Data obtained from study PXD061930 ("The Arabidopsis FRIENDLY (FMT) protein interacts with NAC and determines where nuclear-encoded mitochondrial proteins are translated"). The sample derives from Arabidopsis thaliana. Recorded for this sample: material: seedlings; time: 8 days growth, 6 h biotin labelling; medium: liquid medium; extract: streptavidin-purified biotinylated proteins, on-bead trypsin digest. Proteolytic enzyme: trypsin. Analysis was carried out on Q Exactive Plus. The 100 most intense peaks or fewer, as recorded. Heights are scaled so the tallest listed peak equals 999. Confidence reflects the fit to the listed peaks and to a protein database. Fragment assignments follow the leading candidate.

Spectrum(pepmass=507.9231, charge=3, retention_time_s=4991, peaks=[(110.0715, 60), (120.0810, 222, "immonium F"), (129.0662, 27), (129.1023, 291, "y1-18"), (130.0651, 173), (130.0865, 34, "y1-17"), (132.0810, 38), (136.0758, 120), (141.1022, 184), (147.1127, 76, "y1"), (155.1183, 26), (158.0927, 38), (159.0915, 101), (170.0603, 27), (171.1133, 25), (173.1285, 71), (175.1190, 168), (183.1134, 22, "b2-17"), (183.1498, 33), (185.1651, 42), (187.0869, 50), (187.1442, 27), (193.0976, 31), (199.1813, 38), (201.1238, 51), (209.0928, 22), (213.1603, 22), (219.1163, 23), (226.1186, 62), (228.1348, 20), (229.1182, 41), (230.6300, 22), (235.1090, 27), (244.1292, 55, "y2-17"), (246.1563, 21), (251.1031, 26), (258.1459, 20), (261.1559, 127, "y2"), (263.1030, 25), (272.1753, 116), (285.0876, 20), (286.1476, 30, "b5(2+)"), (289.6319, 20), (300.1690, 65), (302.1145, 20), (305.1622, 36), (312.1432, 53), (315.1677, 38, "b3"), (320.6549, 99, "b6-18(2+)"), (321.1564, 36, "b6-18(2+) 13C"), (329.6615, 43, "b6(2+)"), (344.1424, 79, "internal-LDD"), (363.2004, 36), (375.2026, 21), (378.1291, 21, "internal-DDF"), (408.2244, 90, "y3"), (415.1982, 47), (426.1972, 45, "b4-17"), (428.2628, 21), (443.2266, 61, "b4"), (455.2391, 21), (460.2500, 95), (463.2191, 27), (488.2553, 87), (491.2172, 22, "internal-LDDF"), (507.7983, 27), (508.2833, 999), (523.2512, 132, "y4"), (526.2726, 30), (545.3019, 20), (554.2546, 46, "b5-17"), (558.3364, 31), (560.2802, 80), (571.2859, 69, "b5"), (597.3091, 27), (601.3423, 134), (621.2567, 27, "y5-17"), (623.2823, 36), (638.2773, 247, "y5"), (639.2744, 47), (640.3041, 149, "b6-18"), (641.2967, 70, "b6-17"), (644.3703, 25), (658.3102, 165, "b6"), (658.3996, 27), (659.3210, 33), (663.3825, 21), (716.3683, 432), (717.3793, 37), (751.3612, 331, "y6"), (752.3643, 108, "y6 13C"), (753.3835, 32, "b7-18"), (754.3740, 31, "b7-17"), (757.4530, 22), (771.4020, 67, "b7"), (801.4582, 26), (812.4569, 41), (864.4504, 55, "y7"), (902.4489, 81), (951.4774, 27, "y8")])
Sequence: KADQQSILDDFNK (confidence 99%)
Molecular formula: C65H104N18O24
Theoretical neutral mass: 1520.7471 Da
Share of listed intensity explained: 39%
Cleavages seen: 10 of 12
Observed mass: 1520.747 Da